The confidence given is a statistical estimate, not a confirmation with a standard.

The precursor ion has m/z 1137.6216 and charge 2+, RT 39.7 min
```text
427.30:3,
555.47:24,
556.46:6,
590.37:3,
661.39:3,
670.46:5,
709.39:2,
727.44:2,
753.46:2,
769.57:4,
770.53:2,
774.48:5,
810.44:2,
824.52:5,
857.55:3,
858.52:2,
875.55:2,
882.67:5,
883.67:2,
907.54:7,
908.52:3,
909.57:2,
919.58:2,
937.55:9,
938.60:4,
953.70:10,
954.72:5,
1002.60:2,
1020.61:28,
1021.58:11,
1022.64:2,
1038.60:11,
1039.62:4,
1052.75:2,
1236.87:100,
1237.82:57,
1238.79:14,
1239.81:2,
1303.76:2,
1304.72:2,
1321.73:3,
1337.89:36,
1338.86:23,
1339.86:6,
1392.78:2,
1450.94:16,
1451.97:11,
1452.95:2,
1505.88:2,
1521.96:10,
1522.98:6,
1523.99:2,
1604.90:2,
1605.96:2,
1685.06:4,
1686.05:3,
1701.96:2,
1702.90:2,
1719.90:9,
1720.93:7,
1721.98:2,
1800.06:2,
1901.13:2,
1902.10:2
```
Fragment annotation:
* 555.47 = y5
* 670.46 = y6 +D
* 769.57 = y7 +V
* 882.67 = y8 +I
* 953.70 = y9 +A
* 1236.87 = y12 +PSV
* 1337.89 = y13 +T
* 1450.94 = y14 +L
* 1521.96 = y15 +A
* 1685.06 = y16 +Y
* 1901.13 = y18 +TD
* 590.37 = b5
* 753.46 = b6 +Y
* 824.52 = b7 +A
* 937.55 = b8 +L
* 1038.60 = b9 +T
* 1321.73 = b12 +PSV
* 1392.78 = b13 +A
* 1505.88 = b14 +I
* 1604.90 = b15 +V
* 1719.90 = b16 +D
* 919.58 = b8-H2O
* 1020.61 = b9-H2O
* 1303.76 = b12-H2O
* 1701.96 = b16-H2O
* 556.46 = y5 isotope
* 770.53 = y7 isotope
* 883.67 = y8 isotope
* 938.60 = b8 isotope
* 954.72 = y9 isotope
* 1021.58 = b9-H2O isotope
* 1039.62 = b9 isotope
* 1237.82 = y12 isotope
* 1338.86 = y13 isotope
* 1451.97 = y14 isotope
* 1522.98 = y15 isotope
* 1605.96 = b15 isotope
* 1686.05 = y16 isotope
* 1702.90 = b16-H2O isotope
* 1720.93 = b16 isotope
* 1902.10 = y18 isotope
Rank 1: YPITDYALTPSVAIVDPVLAR
Conf.: confident, 99%
Mods: none
Elemental formula: C106H168N24O31
Calculated mass: 2273.2307 Da
Error: -0.9 ppm
Explained intensity: 86%
Bonds covered: 11 of 20
Protein match: Aldehyde-alcohol dehydrogenase (Blon_2241, B7GNE4)
Protein positions: 639-659
Organism: Bifidobacterium longum
Observed mass: 2273.229 Da
Stretches of unproven order: Y1-I3, T4-D5, P10-V12, P17-R21

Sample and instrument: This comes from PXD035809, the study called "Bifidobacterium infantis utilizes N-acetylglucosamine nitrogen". Species in the dataset: Bifidobacterium longum subsp. infantis and Bifidobacterium longum subsp. infantis ATCC 15697 = JCM 1222 = DSM 20088. The study tests whether Bifidobacterium longum subsp. infantis can use the nitrogen in N-acetylglucosamine (NAG), an amino sugar residue of human milk oligosaccharides, as a nitrogen source. The type strain was grown in modified MRS with complex nitrogen, L-cysteine only, or L-cysteine plus NAG, in triplicate. Some cultures carried 15N-labeled NAG or 15N-labeled L-cysteine so that incorporation into the proteome could be tracked and compared. Recorded for this sample: strain: ATCC 15697 (UMA 272); material: cells; medium: modified MRS with L-cysteine 0.03% only; time: mid-exponential phase. Proteolysis: trypsin. Spectrometer: Orbitrap Fusion. Fragment tolerance: 0.5 m/z.